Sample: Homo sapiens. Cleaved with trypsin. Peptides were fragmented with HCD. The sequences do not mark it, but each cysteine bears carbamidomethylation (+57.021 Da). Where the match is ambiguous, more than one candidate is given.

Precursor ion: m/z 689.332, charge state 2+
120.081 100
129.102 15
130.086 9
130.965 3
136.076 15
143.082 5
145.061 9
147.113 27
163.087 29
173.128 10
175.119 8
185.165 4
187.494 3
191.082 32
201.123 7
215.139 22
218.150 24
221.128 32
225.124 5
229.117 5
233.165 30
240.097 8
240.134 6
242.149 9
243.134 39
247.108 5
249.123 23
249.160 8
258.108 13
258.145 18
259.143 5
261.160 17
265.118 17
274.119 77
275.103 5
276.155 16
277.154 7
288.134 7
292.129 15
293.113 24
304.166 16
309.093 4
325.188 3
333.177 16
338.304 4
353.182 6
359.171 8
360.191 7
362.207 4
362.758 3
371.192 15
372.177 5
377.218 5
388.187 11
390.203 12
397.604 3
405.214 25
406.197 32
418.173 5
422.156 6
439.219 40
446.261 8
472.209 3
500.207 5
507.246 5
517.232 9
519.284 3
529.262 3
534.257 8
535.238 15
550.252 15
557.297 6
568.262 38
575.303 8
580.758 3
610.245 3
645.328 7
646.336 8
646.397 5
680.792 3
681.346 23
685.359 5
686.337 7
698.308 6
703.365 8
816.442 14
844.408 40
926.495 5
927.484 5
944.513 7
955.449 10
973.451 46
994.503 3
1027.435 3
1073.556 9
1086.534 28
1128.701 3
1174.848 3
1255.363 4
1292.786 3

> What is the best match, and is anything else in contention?
[Carbamyl]-TFLEYLEYEK
Confidence: 99%

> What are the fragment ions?
immonium F at 120.081 | y1-H2O+ at 129.102 | y1-NH3+ at 130.086 | immonium Y at 136.076 | b1+ at 145.061 | y1+ at 147.113 | LE-CO internal at 215.139 | LE-H2O internal at 225.124 | FL-CO internal at 233.165 | LE internal at 243.134 | YL-CO internal at 249.160 | y2-H2O+ at 258.145 | FL internal at 261.160 | EY-CO internal at 265.118 | b2-H2O+ at 274.119 | EY-H2O internal at 275.103 | y2+ at 276.155 | YL internal at 277.154 | b2+ at 292.129 | EY internal at 293.113 | a3+ at 377.218 | LEY-H2O internal at 388.187 | FLE internal at 390.203 | b3+ at 405.214 | LEY internal at 406.197 | EYE internal at 422.156 | y3+ at 439.219 | LEYL internal at 519.284 | b4+ at 534.257 | EYLE internal at 535.238 | y4-H2O+ at 550.252 | y4+ at 568.262 | y5+ at 681.346 | y6+ at 844.408 | y7-H2O+ at 955.449 | y7+ at 973.451 | y8+ at 1086.534

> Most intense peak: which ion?
mz=120.081; ion=immonium F; description=the immonium ion of phenylalanine